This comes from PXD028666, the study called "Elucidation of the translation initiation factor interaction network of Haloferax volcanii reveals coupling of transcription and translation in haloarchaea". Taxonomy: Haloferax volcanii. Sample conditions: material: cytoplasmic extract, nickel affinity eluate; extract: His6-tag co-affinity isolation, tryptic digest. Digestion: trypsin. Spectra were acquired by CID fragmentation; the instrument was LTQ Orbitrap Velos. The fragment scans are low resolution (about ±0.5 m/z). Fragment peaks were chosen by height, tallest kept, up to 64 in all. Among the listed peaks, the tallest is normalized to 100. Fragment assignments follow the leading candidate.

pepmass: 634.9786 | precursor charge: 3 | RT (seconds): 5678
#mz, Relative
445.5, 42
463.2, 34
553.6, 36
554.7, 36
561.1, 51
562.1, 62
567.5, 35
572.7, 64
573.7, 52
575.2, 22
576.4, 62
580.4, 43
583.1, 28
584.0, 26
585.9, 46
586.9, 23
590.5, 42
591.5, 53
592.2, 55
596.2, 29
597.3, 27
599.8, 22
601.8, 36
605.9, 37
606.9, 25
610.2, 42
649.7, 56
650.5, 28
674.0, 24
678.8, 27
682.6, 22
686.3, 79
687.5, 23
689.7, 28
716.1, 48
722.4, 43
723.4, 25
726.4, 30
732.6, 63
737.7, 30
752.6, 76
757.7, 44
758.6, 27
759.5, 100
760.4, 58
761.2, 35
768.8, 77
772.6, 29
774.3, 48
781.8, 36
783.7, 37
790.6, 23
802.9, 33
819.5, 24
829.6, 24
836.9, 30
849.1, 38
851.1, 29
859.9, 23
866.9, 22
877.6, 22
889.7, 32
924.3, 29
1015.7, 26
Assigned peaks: y9++ (572.7); b11++ (576.4); y5 (752.6); y6 (889.7)
Candidate sequences:
#1 ERGFPGDLAAHYDWLR | moderate, 70%
Measured neutral mass: 1901.914 Da